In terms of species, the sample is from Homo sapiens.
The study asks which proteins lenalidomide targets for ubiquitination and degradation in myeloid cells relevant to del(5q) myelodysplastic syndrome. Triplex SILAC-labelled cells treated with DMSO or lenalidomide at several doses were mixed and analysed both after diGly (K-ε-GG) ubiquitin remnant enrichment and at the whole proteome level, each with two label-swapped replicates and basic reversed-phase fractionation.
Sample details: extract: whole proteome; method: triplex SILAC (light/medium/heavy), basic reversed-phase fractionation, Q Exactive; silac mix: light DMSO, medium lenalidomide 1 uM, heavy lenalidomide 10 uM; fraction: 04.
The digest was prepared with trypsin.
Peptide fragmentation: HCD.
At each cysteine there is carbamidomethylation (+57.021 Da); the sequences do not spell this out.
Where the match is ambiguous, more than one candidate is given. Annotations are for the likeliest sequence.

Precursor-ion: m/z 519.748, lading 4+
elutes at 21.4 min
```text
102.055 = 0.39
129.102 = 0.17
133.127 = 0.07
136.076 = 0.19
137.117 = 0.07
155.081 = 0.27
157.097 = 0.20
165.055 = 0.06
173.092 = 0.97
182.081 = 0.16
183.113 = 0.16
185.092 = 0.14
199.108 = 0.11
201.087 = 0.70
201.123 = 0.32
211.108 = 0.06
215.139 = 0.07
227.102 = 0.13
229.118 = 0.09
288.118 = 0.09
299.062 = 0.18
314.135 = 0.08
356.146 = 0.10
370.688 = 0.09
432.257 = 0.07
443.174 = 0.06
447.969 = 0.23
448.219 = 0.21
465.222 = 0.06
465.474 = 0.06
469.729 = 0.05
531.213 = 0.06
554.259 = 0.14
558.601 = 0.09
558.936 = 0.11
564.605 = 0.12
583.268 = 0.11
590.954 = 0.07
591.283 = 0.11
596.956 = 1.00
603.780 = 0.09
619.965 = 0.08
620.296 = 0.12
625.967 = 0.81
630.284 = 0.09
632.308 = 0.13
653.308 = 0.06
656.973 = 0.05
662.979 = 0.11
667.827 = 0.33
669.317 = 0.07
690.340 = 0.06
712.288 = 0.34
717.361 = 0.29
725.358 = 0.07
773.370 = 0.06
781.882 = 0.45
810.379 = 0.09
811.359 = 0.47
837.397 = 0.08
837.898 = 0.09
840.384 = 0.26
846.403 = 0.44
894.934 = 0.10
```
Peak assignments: 432.26 y3 | 690.34 y5 | 632.31 y9 2+ | 667.83 y10 2+ | 717.36 y11 2+ | 781.88 y12 2+ | 846.40 y13 2+ | 564.61 y13 3+ | 894.93 y14 2+ | 596.96 y14 3+ | 447.97 y14 4+ | 625.97 y15 3+ | 469.73 y15 4+ | 201.09 b2 | 288.12 b3 | 129.10 y1-H2O | 773.37 y12-NH3 2+ | 837.40 y13-H2O 2+ | 837.90 y13-NH3 2+ | 620.30 b11-H2O 2+ | 173.09 a2 | 157.10 int SP-CO | 185.09 int SP | 199.11 int PE-CO | 201.12 int EV-CO | 211.11 int EV-H2O | 227.10 int PE | 229.12 int EV | 314.14 int ESP | 356.15 int PEE | 443.17 int ESPE | 102.06 E immonium | 448.22 y14 4+ isotope
Candidate peptides: {"AESPEEVACRKEEEERK": 0.99}
Theoretical neutral mass: 2074.9589 Da | Share of listed intensity explained: 68% | Protein match: E3 ubiquitin-protein ligase HUWE1 (HUWE1, Q7Z6Z7) | Protein's organism: Homo sapiens | Precursor neutral mass: 2074.963 Da | Order not shown by the fragments: A1-E2, C9-E12, E15-K17